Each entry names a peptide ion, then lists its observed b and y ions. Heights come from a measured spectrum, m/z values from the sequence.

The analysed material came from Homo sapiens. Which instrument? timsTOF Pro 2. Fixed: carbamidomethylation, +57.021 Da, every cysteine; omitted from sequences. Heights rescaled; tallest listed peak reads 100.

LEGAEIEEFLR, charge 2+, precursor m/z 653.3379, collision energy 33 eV
300.155 81 b3
371.193 57 b4
435.271 24 y3
500.235 39 b5
564.314 13 y4
613.319 6 b6
693.357 36 y5
806.441 64 y6
935.483 55 y7
1006.520 14 y8
1063.542 100 y9
1192.584 24 y10

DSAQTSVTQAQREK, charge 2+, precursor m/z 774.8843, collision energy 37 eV
276.155 77 y2
402.162 57 b4
432.257 44 y3
503.210 80 b5
560.315 20 y4
590.242 64 b6
631.352 100 y5
759.411 55 y6
790.358 43 b8
860.458 41 y7
959.527 51 y8
989.453 59 b10
1046.559 46 y9
1117.512 31 b11
1147.607 18 y10
1273.613 29 b12
1275.665 23 y11
1346.702 35 y12
1402.656 31 b13

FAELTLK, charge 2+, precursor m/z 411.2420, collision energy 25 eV
260.197 7 y2
348.155 3 b3
361.245 10 y3
461.239 5 b4
474.329 10 y4
562.287 9 b5
603.371 40 y5
674.408 100 y6
675.371 5 b6

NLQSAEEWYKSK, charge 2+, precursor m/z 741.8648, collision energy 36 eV
234.145 78 y2
356.193 62 b3
362.240 57 y3
443.225 44 b4
525.303 14 y4
711.382 72 y5
772.347 49 b7
840.425 38 y6
958.427 12 b8
969.468 62 y7
1040.505 100 y8
1127.537 62 y9
1255.595 35 y10

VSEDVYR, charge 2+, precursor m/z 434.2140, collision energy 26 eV
338.182 9 y2
431.177 5 b4
437.251 23 y3
552.278 33 y4
681.320 74 y5
768.352 100 y6

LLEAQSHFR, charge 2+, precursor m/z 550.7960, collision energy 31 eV
227.175 5 b2
322.187 3 y2
356.218 13 b3
427.255 5 b4
459.246 8 y3
546.278 34 y4
555.314 3 b5
642.346 5 b6
674.337 26 y5
745.374 61 y6
779.405 2 b7
874.417 100 y7
926.473 3 b8
987.501 4 y8

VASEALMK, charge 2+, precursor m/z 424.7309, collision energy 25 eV
278.153 39 y2
391.237 13 y3
462.274 12 y4
591.317 24 y5
678.349 74 y6
702.349 18 b7
749.386 100 y7

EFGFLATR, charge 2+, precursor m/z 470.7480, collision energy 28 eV
276.167 54 y2
347.204 34 y3
460.288 55 y4
607.356 29 y5
664.378 100 y6
811.446 10 y7

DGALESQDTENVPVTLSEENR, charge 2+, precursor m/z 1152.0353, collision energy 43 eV
486.219 29 b5
547.247 52 y4
573.251 50 b6
634.279 49 y5
701.310 47 b7
747.363 54 y6
848.411 47 y7
1044.532 100 y9
1046.427 21 b10
1160.470 18 b11
1257.643 18 y11
1259.539 29 b12
1356.591 40 b13
1386.686 35 y12
1455.660 41 b14
1487.734 24 y13

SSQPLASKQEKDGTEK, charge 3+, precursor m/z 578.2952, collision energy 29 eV
303.130 9 b3
400.183 18 b4
434.225 5 y4
575.291 27 y10^2+
610.810 20 y11^2+
650.331 10 b12^2+
667.352 14 y12^2+
677.346 9 y6
715.878 100 y13^2+
779.907 15 y14^2+
806.389 6 y7
934.448 5 y8
1062.543 9 y9
1220.612 2 y11